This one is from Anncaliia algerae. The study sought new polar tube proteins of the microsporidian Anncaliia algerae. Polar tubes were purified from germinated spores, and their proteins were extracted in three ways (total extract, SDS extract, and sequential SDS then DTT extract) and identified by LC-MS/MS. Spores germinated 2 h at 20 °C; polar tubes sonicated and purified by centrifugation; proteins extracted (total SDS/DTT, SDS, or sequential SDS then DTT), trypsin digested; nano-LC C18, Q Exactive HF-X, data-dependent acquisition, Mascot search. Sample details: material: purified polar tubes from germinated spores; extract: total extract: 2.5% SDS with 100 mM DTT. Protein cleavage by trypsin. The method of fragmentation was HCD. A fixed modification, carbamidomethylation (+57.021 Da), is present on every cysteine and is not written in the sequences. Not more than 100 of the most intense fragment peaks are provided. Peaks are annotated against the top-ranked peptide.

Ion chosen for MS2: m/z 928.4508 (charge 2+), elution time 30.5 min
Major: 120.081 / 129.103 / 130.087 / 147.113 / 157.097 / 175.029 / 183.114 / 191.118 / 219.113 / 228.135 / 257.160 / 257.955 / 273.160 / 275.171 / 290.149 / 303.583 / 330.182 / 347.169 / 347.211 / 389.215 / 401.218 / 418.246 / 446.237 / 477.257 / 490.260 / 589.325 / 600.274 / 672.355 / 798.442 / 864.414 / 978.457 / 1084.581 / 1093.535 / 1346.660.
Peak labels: imm F (120.081) | a2 (129.103) | y1-NH3 (130.087) | y1 (147.113) | b2 (157.097) | internal-AF-CO (191.118) | internal-AF (219.113) | b3 (228.135) | y2-H2O (257.160) | y2 (275.171) | internal-AFA (290.149) | y3 (389.215) | a5 (418.246) | b5 (446.237) | y4 (490.260) | y5 (589.325) | y7 (864.414) | y8 (978.457) | y12-CH4SO (1346.660)
ID: GVAFAFDGINQM(ox)VTNQK
Reliability: 0.99
Modified residues: oxidation on M12
Formula: C81H126N22O26S
Monoisotopic mass: 1854.8934 Da
Matched intensity: 71%
Bond coverage: 10 of 16
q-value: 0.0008
Neutral mass: 1854.887 Da
Residues whose order the peaks leave open: G1-V2, F4-A5, F6-I9, Q11-M12